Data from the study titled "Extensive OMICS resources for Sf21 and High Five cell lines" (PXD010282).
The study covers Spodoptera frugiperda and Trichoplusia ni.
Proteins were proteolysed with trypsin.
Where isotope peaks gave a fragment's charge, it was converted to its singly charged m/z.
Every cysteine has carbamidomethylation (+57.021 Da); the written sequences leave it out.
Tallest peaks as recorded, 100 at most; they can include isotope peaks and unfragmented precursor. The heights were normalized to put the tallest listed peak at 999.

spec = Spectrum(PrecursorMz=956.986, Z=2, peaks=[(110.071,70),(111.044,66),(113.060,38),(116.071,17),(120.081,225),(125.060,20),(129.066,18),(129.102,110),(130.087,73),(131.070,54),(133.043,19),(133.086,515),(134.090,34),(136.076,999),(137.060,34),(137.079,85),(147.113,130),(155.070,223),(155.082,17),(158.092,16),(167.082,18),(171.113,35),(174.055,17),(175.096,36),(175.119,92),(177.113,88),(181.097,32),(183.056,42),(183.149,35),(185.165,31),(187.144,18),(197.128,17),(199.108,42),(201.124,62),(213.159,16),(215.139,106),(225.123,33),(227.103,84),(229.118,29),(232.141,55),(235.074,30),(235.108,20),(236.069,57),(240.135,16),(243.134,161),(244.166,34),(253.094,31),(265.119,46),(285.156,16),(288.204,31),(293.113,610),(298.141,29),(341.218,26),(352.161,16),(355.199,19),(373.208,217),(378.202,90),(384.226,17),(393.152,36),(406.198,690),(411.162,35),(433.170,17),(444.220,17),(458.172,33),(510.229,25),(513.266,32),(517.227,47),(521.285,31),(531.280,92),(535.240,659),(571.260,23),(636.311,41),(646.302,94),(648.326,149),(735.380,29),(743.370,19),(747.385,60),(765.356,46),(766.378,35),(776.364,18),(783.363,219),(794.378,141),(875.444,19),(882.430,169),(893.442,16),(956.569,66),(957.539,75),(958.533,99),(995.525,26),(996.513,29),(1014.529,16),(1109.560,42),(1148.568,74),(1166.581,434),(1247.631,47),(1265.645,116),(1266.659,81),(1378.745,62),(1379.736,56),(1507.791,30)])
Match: (fo)-TIYELVGNIVHDGTPEK (prob. 0.90)
Mods: formylation on the N-terminus
Theoretical neutral mass: 1911.9578 Da
Matched intensity: 69%
Backbone bonds with an ion: 13 of 16
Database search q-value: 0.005
Order taken from the database: T1-I2, G13-T14, P15-E16
Annotation: 136.076 immonium Y, 406.198 b3, 535.240 b4, 293.113 int(YE), 1166.581 y11, 783.363 y7, 373.208 y3, 882.430 y8, 243.134 b2, 648.326 b5, 147.113 y1, 1265.645 y12, 129.102 y1-H2O, 215.139 a2, 646.302 y6, 531.280 y5, 378.202 a3, 137.079 immonium Y 13C, 227.103 int(PE), 1266.659 y12 13C, 1148.568 y11-H2O, 130.087 y1-NH3, 110.071 immonium H, 1378.745 y13, 747.385 b6, 1379.736 y13 13C, 517.227 b4-H2O, 1247.631 y12-H2O, 265.119 int(YE-CO), 765.356 y7-H2O, 1109.560 y10, 199.108 int(TP), 411.162 int(HDGT), 171.113 int(TP-CO), 225.123 b2-H2O, 513.266 y5-H2O, 181.097 int(TP-H2O), 185.165 int(LV-CO), 253.094 int(HD), 1507.791 y14, 995.525 y9, 355.199 y3-H2O, 384.226 int(LVGN), 213.159 int(LV), 285.156 int(GNI), 352.161 int(VHD)